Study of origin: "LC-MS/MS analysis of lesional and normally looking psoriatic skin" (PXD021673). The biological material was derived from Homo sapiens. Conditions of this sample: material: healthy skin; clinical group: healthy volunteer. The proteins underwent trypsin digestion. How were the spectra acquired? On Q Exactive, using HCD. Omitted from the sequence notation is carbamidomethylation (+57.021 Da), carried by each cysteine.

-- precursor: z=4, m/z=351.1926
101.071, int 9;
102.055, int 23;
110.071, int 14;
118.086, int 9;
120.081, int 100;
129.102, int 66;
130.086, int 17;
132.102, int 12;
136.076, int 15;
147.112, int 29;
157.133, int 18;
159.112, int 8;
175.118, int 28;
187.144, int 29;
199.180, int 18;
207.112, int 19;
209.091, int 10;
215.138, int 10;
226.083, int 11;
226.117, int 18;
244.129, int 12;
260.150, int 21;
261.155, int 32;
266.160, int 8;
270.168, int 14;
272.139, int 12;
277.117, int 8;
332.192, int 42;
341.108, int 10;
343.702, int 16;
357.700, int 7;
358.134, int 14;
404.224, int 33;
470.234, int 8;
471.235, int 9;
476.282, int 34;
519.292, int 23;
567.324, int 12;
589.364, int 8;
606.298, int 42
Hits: {"KHSTIFENLANK": "99%"}
Modifications: none
Precursor error: +0.1 ppm
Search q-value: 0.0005
Neutral mass: 1400.741 Da
Explained peaks: 120.08 immonium F; 129.10 y1-H2O; 332.19 y3; 261.16 y2; 147.11 y1; 102.06 immonium E; 130.09 y1-NH3; 110.07 immonium H; 244.13 y2-NH3; 567.32 b5; 470.23 b8-H2O 2+; 266.16 b2; 357.70 b6 2+